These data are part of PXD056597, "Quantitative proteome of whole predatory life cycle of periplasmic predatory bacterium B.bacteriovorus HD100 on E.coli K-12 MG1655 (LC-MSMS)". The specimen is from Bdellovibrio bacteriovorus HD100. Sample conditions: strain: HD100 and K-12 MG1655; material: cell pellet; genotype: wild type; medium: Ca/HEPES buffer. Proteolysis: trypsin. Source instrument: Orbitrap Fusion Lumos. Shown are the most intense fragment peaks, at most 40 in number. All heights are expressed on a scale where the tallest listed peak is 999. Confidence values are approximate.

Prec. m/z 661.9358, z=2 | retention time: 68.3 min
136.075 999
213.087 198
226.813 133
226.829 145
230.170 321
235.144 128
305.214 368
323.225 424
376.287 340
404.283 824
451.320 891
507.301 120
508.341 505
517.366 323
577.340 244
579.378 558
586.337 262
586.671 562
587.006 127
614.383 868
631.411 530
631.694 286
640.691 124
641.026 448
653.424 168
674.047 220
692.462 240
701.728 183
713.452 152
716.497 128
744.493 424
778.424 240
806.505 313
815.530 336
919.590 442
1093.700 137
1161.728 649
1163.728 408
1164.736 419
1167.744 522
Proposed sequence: [+304.2071]-VLNLAGK[+304.2071], near certain, 99%
Modified residues: a TMTpro tag on the N-terminus and a TMTpro tag on K7
Formula: C48[13C]14H109N11[15N]4O15
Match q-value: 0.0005
Protein match: Heptosyltransferase (Bd2366, Q6MKM2)
Protein positions: 240-246
Precursor neutral mass: 1321.857 Da
Stretches of unproven order: none
Matched peaks: 305.214 = tag ion, 376.287 = a1+, 404.283 = b1+, 451.320 = y1+, 508.341 = y2+, 517.366 = b2+, 579.378 = y3+, 614.383 = b3-NH3+, 631.411 = b3+, 653.424 = prec-NH3++, 692.462 = y4+, 716.497 = a4+, 744.493 = b4+, 806.505 = y5+, 815.530 = b5+, 919.590 = y6+